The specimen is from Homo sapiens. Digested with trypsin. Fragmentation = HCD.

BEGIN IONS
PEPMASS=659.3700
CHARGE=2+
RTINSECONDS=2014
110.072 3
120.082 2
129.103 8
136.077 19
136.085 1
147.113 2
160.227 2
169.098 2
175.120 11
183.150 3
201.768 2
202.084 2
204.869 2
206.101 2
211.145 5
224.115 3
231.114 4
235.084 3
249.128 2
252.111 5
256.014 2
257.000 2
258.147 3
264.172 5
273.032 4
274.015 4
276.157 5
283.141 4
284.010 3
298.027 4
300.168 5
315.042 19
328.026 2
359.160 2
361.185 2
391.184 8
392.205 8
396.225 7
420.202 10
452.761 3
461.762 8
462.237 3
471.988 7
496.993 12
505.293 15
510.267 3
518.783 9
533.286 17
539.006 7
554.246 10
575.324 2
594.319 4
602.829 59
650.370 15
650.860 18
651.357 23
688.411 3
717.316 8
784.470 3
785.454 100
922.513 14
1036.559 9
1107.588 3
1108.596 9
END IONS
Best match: LPANHPLLTGQ(deam)R (99%)
Mods: deamidation on Q11 | Formula: C58H96N18O17 | Matched intensity: 67% | From protein: V-type proton ATPase catalytic subunit A (ATP6V1A, P38606) | Protein positions: 221-232 | Species: Homo sapiens | Residues whose order the peaks leave open: P6-L7, G10-Q11
Annotated peaks:
- y1, 175.120
- y3, 361.185
- y4, 462.237
- y5, 575.324
- y7, 785.454
- y8, 922.513
- y8(2+), 461.762
- y9, 1036.559
- y9(2+), 518.783
- y10, 1107.588
- y11(2+), 602.829
- b2, 211.145
- b4, 396.225
- b5, 533.286
- y8-H2O(2+), 452.761
- y9-NH3(2+), 510.267
- y11-NH3(2+), 594.319
- b3-H2O, 264.172
- a2, 183.150
- a5, 505.293
- prec-H2O(2+), 650.370
- prec-NH3(2+), 650.860
- PA internal, 169.098
- NH-CO internal, 224.115
- NH internal, 252.111
- PAN internal, 283.141
- PANH internal, 420.202
- Imm-H, 110.072
- prec-NH3(2+)+i, 651.357